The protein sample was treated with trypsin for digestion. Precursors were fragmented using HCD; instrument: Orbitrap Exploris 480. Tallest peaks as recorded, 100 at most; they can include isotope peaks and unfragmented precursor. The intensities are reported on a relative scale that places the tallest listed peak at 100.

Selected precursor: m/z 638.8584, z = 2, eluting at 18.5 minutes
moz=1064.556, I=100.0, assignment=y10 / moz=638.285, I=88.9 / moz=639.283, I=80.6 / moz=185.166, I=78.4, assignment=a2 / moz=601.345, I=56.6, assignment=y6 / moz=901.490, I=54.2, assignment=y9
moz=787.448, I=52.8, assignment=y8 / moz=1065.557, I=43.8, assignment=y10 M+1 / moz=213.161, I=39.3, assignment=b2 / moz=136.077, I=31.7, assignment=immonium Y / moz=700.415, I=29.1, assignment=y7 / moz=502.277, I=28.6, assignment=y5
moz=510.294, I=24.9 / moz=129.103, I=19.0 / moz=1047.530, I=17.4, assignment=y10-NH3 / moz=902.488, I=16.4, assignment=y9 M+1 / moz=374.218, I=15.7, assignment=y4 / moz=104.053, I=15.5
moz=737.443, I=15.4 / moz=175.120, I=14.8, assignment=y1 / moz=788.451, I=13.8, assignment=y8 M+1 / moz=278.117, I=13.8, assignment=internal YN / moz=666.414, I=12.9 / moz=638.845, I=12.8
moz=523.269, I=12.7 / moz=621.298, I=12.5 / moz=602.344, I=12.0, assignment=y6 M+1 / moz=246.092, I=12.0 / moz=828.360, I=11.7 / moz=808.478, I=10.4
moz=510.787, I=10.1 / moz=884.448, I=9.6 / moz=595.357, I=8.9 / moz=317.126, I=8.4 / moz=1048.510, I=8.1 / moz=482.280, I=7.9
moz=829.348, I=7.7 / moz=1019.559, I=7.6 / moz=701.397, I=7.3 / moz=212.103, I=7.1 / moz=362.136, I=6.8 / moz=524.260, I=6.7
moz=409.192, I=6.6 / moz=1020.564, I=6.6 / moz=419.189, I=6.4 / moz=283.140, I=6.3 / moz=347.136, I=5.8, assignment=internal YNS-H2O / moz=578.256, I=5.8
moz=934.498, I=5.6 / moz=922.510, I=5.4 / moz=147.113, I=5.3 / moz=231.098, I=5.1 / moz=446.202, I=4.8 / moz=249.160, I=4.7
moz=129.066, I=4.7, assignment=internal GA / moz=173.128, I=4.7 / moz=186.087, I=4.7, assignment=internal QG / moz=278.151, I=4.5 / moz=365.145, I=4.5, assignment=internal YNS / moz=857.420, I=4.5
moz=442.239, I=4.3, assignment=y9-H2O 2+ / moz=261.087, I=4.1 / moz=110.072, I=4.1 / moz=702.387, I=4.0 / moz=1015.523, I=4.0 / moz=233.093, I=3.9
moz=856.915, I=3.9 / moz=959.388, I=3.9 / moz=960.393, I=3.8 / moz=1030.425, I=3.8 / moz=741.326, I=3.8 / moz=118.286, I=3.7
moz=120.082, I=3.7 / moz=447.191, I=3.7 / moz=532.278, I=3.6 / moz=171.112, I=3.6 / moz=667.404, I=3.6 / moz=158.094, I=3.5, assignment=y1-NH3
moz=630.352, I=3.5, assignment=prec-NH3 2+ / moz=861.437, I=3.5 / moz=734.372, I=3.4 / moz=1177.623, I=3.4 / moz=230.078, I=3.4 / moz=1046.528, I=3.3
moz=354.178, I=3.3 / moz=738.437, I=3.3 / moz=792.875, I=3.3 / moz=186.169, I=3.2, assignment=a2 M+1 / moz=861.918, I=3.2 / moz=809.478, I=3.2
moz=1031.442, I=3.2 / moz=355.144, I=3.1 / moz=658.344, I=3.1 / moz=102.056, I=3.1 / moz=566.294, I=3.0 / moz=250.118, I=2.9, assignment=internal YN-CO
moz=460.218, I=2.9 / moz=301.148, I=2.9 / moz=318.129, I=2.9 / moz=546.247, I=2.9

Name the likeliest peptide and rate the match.
VIYNSVVQGAAR 99%

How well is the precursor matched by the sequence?
We calculate m/z 638.8540, so the error is +6.8 ppm.

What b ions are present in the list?
b2.